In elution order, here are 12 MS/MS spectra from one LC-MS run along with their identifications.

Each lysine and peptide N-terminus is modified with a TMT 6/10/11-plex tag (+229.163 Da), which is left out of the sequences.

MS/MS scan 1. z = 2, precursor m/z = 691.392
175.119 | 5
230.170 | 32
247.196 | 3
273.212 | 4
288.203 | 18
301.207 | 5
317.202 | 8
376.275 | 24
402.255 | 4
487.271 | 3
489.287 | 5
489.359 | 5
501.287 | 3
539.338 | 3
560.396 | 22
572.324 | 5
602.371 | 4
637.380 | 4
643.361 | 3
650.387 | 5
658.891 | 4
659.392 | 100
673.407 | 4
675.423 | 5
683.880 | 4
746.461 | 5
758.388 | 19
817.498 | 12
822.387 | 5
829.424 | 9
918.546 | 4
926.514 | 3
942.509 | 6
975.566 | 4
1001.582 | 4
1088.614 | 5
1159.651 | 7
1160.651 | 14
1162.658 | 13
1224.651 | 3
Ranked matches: {"SM(ox)TAADAIK": "99%"}
Chemical formula: C53[13C]8H106N12[15N]2O19S; Share of listed intensity explained: 68%; Order taken from the database: none
Assigned peaks:
230.170,intact tag
317.202,b1
376.275,y1
489.359,y2
501.287,b3-CH4SO
560.396,y3
572.324,b4-CH4SO
643.361,b5-CH4SO
659.392,prec-CH4SO²⁺
675.423,y4
746.461,y5
758.388,b6-CH4SO
817.498,y6
822.387,b6
829.424,b7-CH4SO
918.546,y7
942.509,b8-CH4SO
1001.582,y8-CH4SO

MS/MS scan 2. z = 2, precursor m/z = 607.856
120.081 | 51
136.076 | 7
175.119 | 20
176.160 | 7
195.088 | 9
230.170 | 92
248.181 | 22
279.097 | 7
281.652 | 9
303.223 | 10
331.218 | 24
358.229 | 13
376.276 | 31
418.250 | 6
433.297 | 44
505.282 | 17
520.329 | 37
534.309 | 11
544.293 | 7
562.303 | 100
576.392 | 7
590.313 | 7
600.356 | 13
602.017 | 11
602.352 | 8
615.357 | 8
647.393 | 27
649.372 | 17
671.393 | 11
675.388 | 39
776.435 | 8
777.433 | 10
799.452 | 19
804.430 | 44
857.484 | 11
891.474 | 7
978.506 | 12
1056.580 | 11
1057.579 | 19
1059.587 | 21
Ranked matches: {"QLEAQLQR": "90%"}
Chemical formula: C49[13C]4H92N15[15N]O16; Share of listed intensity explained: 23%; Order taken from the database: L2-E3, L6-Q7
Assigned peaks:
175.119,y1
230.170,intact tag
358.229,b1
600.356,b3
615.357,y5
671.393,b4
799.452,b5
857.484,y7

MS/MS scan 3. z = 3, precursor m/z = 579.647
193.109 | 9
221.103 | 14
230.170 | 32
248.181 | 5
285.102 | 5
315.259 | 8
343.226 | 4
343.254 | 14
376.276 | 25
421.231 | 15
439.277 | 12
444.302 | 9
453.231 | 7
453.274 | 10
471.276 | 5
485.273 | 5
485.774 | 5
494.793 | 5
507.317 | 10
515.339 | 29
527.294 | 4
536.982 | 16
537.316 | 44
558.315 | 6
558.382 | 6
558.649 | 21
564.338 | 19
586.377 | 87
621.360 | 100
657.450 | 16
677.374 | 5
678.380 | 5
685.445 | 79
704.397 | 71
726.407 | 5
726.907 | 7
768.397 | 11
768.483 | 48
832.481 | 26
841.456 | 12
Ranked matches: {"ITAAVM(ox)HM(ox)GGMK": "99%"}
Chemical formula: C68[13C]8H131N17[15N]2O20S3; Share of listed intensity explained: 79%; Order taken from the database: none
Assigned peaks:
230.170,intact tag
285.102,int. M(ox)H
315.259,a1
343.254,b1
376.276,y1
421.231,y6-CH4SO²⁺
444.302,b2
453.231,y6²⁺
485.273,b7²⁺
485.774,b7²⁺ 13C
507.317,y2
515.339,b3
558.315,prec-CH4SO³⁺
558.382,a4
564.338,y3
586.377,b4
621.360,y4
657.450,a5
685.445,b5
704.397,y5-CH4SO
768.397,y5
768.483,b6-CH4SO
832.481,b6
841.456,y6-CH4SO

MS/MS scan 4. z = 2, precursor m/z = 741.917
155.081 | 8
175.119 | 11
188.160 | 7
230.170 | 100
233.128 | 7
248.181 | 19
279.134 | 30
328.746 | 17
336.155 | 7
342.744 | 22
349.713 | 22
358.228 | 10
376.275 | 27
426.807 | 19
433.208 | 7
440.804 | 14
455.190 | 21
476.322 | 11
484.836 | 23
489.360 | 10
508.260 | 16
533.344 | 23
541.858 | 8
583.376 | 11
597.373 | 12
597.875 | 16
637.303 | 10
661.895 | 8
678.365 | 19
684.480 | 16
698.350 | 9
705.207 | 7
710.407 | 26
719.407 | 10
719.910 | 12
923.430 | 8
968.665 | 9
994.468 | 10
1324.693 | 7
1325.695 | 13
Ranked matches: {"YDEATNALK": "90%"}
Chemical formula: C60[13C]8H109N13[15N]2O21; Share of listed intensity explained: 28%; Order taken from the database: Y1-D2, A4-N6
Assigned peaks:
230.170,intact tag
376.275,y1
489.360,y2
508.260,b2
637.303,b3
923.430,b6
994.468,b7

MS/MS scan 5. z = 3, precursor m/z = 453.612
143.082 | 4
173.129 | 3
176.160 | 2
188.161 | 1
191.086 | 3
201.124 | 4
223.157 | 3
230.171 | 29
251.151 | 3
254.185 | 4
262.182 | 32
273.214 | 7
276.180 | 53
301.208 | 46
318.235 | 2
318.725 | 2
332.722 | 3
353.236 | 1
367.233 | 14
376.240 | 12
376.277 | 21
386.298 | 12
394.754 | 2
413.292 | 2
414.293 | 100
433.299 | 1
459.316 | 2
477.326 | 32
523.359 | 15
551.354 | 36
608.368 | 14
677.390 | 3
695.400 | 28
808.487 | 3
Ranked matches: {"ALHLSMTK": "99%"}
Chemical formula: C55[13C]8H109N13[15N]2O15S; Share of listed intensity explained: 89%; Order taken from the database: none
Assigned peaks:
173.129,int. LS-CO
201.124,int. LS
223.157,int. LH-CO
230.171,intact tag
251.151,int. LH
273.214,a1
276.180,b3²⁺
301.208,b1
332.722,b4²⁺
367.233,b5-H2O²⁺
376.240,b5²⁺
376.277,y1
386.298,a2
414.293,b2
459.316,y2-H2O
477.326,y2
523.359,a3
551.354,b3
608.368,y3
677.390,y4-H2O
695.400,y4
808.487,y5

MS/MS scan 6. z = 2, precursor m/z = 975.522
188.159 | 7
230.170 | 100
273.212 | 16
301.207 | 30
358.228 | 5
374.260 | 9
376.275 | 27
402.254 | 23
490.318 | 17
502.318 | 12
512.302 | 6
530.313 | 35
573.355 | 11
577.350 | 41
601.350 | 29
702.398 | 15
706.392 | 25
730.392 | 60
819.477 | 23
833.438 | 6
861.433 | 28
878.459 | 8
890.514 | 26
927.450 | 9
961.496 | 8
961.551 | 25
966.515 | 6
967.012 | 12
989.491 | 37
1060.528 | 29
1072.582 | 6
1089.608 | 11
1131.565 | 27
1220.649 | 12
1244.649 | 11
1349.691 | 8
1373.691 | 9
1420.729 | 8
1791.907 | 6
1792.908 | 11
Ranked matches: {"ATQAEMQAALESNK": "99%"}
Chemical formula: C76[13C]8H142N20[15N]2O28S; Share of listed intensity explained: 94%; Order taken from the database: none
Assigned peaks:
230.170,intact tag
273.212,a1
301.207,b1
374.260,a2
376.275,y1
402.254,b2
490.318,y2
502.318,a3
512.302,b3-H2O
530.313,b3
573.355,a4
577.350,y3
601.350,b4
702.398,a5
706.392,y4
730.392,b5
819.477,y5
833.438,a6
861.433,b6
890.514,y6
961.496,a7
961.551,y7
966.515,prec-H2O²⁺
967.012,prec-NH3²⁺
989.491,b7
1060.528,b8
1072.582,y8-NH3
1089.608,y8
1131.565,b9
1220.649,y9
1244.649,b10
1349.691,y10
1373.691,b11
1420.729,y11

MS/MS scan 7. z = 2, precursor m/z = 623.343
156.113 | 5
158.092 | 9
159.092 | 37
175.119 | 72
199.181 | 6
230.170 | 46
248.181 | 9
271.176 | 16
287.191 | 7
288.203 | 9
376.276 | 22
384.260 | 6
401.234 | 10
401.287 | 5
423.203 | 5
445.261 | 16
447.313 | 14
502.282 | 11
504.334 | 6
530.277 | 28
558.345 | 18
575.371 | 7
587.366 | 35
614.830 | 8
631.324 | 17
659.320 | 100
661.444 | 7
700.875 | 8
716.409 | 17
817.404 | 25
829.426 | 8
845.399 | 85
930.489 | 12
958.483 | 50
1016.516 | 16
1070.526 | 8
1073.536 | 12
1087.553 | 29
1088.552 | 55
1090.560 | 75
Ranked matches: {"GNEEWLIR": "99%"}
Chemical formula: C53[13C]4H89N14[15N]O16; Share of listed intensity explained: 65%; Order taken from the database: none
Assigned peaks:
158.092,y1-NH3
159.092,immonium W
175.119,y1
230.170,intact tag
271.176,y2-NH3
287.191,b1
288.203,y2
384.260,y3-NH3
401.234,b2
401.287,y3
502.282,a3
530.277,b3
587.366,y4
614.830,prec-NH3²⁺
631.324,a4
659.320,b4
716.409,y5
817.404,a5
845.399,b5
930.489,a6
958.483,b6

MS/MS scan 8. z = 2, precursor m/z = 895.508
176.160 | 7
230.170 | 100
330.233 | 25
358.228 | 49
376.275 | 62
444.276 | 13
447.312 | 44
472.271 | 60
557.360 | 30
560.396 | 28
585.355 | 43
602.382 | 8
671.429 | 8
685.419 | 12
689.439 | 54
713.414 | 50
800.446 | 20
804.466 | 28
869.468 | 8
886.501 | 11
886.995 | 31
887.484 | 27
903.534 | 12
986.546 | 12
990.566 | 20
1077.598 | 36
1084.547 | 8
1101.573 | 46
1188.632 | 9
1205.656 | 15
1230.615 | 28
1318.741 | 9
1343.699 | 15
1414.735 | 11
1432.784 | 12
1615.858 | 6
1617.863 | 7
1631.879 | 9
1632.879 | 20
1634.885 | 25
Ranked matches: {"QNLQSSVDELAK": "99%"}
Chemical formula: C71[13C]8H134N18[15N]2O26; Share of listed intensity explained: 92%; Order taken from the database: none
Assigned peaks:
230.170,intact tag
330.233,a1
358.228,b1
376.275,y1
444.276,a2
447.312,y2
472.271,b2
557.360,a3
560.396,y3
585.355,b3
671.429,y4-H2O
685.419,a4
689.439,y4
713.414,b4
800.446,b5
804.466,y5
869.468,b6-H2O
886.501,prec-H2O²⁺
886.995,prec-NH3²⁺
887.484,b6
903.534,y6
986.546,b7
990.566,y7
1077.598,y8
1084.547,b8-NH3
1101.573,b8
1188.632,y9-NH3
1205.656,y9
1230.615,b9
1318.741,y10
1343.699,b10
1414.735,b11
1432.784,y11

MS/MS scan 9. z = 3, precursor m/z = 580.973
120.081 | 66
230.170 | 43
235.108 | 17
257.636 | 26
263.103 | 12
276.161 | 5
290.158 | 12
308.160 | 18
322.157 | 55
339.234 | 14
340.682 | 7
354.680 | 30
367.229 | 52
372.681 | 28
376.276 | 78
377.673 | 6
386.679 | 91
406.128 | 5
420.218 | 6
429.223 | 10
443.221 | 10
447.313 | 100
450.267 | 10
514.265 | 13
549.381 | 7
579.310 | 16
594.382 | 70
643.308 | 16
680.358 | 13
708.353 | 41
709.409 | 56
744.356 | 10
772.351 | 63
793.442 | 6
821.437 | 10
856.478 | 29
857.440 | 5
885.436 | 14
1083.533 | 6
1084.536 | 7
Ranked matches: {"HM(ox)EEIFDFAK": "99%"}
Chemical formula: C74[13C]8H123N15[15N]2O22S; Share of listed intensity explained: 87%; Order taken from the database: none
Assigned peaks:
120.081,immonium F
230.170,intact tag
235.108,int. FD-CO
257.636,b2²⁺
263.103,int. FD
322.157,b3²⁺
339.234,a1
367.229,b1
376.276,y1
377.673,b4-H2O²⁺
386.679,b4²⁺
406.128,int. M(ox)EE
443.221,b5²⁺
447.313,y2
450.267,b2-CH4SO
514.265,b2
579.310,b3-CH4SO
594.382,y3
643.308,b3
708.353,b4-CH4SO
709.409,y4
744.356,a4
772.351,b4
821.437,b5-CH4SO
856.478,y5
857.440,a5
885.436,b5
1083.533,b7-CH4SO
1084.536,b7-CH4SO 13C

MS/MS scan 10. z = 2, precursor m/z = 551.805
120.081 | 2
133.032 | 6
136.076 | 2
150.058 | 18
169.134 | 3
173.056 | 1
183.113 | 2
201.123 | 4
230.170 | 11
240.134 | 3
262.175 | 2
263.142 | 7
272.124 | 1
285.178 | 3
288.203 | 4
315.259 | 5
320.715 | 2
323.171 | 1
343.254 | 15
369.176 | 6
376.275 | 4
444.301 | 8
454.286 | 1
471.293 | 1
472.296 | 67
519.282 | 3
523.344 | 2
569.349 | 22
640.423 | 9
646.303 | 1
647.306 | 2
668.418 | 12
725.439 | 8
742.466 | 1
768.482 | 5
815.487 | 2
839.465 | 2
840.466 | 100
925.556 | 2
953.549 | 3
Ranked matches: {"LEPVGDLM": "99%"}
Chemical formula: C46[13C]4H84N9[15N]O15S; Share of listed intensity explained: 84%; Order taken from the database: none
Assigned peaks:
150.058,y1
173.056,int. GD
230.170,intact tag
263.142,y2
272.124,int. VGD
315.259,a1
343.254,b1
369.176,int. PVGD
444.301,a2
454.286,b2-H2O
472.296,b2
569.349,b3
640.423,a4
668.418,b4
725.439,b5
840.466,b6
925.556,a7
953.549,b7

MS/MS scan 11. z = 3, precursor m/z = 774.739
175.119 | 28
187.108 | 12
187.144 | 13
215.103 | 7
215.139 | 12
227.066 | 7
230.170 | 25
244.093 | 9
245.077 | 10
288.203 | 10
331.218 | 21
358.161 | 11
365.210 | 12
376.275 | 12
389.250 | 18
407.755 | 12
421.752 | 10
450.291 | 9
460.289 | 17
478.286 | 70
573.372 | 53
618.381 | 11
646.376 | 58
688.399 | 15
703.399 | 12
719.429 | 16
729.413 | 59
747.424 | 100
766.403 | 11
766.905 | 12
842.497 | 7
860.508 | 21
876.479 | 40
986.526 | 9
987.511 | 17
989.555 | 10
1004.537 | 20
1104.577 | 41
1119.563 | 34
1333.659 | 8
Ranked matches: {"TFPATIEDVDQTSDLATLR": "99%"}
Chemical formula: C98[13C]4H165N24[15N]O36; Share of listed intensity explained: 91%; Order taken from the database: P3-A4, T12-S13
Assigned peaks:
175.119,y1
187.108,int. DV-CO
187.144,int. TI-CO
215.103,int. DV
215.139,int. TI
227.066,int. ED-H2O
230.170,intact tag
244.093,int. DQ
245.077,int. ED
288.203,y2
331.218,b1
358.161,int. IED
389.250,y3
450.291,a2
460.289,y4
478.286,b2
573.372,y5
618.381,a4
646.376,b4
688.399,y6
719.429,a5
729.413,b5-H2O
747.424,b5
842.497,b6-H2O
860.508,b6
876.479,y8
986.526,y9-H2O
987.511,y9-NH3
989.555,b7
1004.537,y9
1104.577,b8
1119.563,y10
1333.659,y12

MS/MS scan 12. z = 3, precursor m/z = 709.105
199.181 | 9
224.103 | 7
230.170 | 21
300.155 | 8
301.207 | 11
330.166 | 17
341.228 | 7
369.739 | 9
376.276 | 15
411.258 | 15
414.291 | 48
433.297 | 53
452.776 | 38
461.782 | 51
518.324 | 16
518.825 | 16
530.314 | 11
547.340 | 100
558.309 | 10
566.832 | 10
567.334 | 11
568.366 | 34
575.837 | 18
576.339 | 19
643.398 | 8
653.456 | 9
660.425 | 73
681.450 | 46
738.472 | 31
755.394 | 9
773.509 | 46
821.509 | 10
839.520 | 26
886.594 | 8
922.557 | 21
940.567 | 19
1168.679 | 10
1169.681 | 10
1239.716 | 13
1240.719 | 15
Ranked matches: {"ALPGLGTTIDAILINGK": "99%"}
Chemical formula: C91[13C]8H171N21[15N]2O27; Share of listed intensity explained: 73%; Order taken from the database: P3-G4, I9-D10
Assigned peaks:
230.170,intact tag
300.155,int. IDA
301.207,b1
330.166,int. TID
376.276,y1
414.291,b2
433.297,y2
530.314,y3-NH3
547.340,y3
568.366,b4
643.398,y4-NH3
653.456,a5
660.425,y4
681.450,b5
738.472,b6
773.509,y5
821.509,b7-H2O
839.520,b7
886.594,y6
922.557,b8-H2O
940.567,b8
1168.679,b10
1169.681,b10 13C
1239.716,b11
1240.719,b11 13C

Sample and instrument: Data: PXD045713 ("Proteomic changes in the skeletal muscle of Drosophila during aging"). Sample organism: Drosophila melanogaster. The sample: run type: fraction series; strain: w1118; material: thorax (skeletal muscle), male; mixed conditions: age 1 week and 8 weeks; fraction: 12. Proteolysis was carried out with trypsin. The instrument was Orbitrap Fusion, and the fragmentation method was HCD.